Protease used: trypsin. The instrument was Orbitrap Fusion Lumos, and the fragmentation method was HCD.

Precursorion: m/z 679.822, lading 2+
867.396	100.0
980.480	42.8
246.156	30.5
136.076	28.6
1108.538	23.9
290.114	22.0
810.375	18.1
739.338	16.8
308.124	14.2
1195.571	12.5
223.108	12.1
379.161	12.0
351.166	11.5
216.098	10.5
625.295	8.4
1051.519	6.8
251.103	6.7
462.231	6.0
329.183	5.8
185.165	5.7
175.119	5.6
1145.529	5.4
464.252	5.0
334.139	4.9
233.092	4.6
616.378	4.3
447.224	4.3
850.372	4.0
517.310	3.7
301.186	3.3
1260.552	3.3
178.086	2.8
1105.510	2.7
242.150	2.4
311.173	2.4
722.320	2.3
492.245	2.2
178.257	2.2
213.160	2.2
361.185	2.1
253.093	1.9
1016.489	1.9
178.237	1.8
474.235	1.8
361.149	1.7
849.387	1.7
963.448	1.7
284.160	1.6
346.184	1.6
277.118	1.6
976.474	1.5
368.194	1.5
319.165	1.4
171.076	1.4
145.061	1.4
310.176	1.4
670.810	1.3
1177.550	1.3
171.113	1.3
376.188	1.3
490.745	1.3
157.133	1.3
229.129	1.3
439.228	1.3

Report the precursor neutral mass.
Take the m/z, subtract 1.00728, multiply what remains by 2, and you get 1357.629 Da.

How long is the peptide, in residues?
It has 13 residues.

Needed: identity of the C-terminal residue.
That is arginine (R).

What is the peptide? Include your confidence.
YSGALGANYTDAR (high)

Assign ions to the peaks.
136.076 immonium Y
145.061 int(SG)
171.113 int(LG)
175.119 y1+
216.098 int(SGA)
223.108 a2+
229.129 y2-NH3+
233.092 b2-H2O+
242.150 int(GAL)
246.156 y2+
251.103 b2+
290.114 b3-H2O+
308.124 b3+
329.183 int(SGAL)
351.166 a4+
361.149 b4-H2O+
361.185 y3+
379.161 b4+
462.231 y4+
464.252 a5+
474.235 b5-H2O+
490.745 y9++
492.245 b5+
625.295 y5+
670.810 prec-H2O++
739.338 y6+
810.375 y7+
849.387 y8-H2O+
850.372 y8-NH3+
867.396 y8+
963.448 y9-NH3+
980.480 y9+
1051.519 y10+
1108.538 y11+
1177.550 y12-H2O+
1195.571 y12+

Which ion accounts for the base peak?
That peak, m/z 867.396, is y8+: the last 8 residues (GANYTDAR), charge 1+.

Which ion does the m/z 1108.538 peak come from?
That peak, m/z 1108.538, is y11+: the last 11 residues (GALGANYTDAR), charge 1+.